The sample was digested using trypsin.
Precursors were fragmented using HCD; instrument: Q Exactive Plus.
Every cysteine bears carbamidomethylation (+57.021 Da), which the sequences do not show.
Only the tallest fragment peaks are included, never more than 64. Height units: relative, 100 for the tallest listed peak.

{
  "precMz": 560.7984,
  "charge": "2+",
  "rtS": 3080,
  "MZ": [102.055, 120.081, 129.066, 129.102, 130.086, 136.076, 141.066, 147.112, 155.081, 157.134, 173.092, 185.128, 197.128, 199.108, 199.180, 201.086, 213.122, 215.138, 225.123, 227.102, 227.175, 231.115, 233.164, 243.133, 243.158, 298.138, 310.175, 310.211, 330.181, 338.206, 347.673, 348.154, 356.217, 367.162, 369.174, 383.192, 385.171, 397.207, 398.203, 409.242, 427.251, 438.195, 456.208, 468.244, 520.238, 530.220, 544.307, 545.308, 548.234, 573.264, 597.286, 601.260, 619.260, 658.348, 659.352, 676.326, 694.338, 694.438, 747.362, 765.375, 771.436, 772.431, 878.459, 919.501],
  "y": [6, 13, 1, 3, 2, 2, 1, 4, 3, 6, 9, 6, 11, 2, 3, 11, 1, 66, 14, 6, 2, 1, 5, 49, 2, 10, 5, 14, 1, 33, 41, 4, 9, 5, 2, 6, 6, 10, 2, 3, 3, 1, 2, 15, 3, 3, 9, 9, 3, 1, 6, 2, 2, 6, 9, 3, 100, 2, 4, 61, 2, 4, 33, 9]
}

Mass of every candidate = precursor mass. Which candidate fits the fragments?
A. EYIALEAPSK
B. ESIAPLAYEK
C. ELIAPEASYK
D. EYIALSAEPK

C, which is ELIAPEASYK.

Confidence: confident, 99%
Marked peaks: 694.34 (y6); 215.14 (a2); 765.38 (y7); 243.13 (b2); 347.67 (y6^2); 338.21 (b3-H2O); 878.46 (y8); 468.24 (y4); 225.12 (b2-H2O); 397.21 (y3); 298.14 (internal APE); 356.22 (b3); 597.29 (y5); 157.13 (internal IA-CO); 185.13 (internal IA); 383.19 (y7^2); 102.06 (a1); 385.17 (internal PEAS); 227.10 (internal PE); 310.18 (y2); 147.11 (y1); 747.36 (y7-H2O); 548.23 (internal PEASY); 129.10 (y1-H2O); 676.33 (y6-H2O); 199.18 (internal LI-CO); 409.24 (b4-H2O); 427.25 (b4); 136.08 (imm(Y)); 199.11 (internal PE-CO); 369.17 (internal APEA); 130.09 (y1-NH3); 227.18 (internal LI)
Likely co-fragmented peptide: AEFLNPGGSVK [z=2] - 201.09 (b2); 348.15 (b3); 544.31 (y6); 658.35 (y7); 771.44 (y8)